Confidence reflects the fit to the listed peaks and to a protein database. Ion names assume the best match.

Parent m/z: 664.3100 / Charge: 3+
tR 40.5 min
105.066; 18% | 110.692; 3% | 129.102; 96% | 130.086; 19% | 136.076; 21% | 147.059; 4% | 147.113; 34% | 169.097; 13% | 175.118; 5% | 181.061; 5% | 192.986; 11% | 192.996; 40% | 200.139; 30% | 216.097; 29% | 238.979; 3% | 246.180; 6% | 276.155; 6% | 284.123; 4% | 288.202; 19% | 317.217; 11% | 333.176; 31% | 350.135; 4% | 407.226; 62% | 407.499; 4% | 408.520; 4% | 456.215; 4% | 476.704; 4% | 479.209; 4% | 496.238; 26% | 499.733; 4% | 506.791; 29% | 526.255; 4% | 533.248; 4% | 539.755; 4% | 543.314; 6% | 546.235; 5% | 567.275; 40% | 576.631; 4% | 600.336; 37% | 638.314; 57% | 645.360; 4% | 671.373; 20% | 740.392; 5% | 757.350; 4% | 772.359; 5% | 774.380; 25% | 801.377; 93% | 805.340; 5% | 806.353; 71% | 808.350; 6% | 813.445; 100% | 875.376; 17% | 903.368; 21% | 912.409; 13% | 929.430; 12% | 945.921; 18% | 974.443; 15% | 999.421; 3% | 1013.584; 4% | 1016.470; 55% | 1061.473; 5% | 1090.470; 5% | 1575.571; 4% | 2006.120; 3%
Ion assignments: y1 +K (147.113), y2 +E (276.155), y3 +G (333.176), y4 +Y (496.238), y5 +A (567.275), y6 +A (638.314), y7 +Y (801.377), y8 +Q (929.430), y9 +S (1016.470), y1-H2O (129.102), y1-NH3 (130.086), y4-NH3 (479.209), y8-NH3 (912.409), y8-H2O^2 (456.215), y9-H2O^2 (499.733), int(YGE) (350.135), immonium Y (136.076)
Proposed peptide: [+43.0058]-TTLSNRVC[+57.0215]SQYAAYGEK
Estimated confidence: 90%
PTMs: carbamylation on the N-terminus and carbamidomethylation on C8
Molecular formula: C83H131N25O30S
Calculated monoisotopic mass: 1989.9214 Da
Intensity explained: 42%
Bonds covered: 9 of 16
Protein's organism: Homo sapiens
Order not shown by the fragments: T1-C8

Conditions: The specimen is from Homo sapiens. Conditions of this sample: extract: depleted plasma, basic reversed-phase peptide fraction; fraction: 3. The experiment used HCD for fragmentation.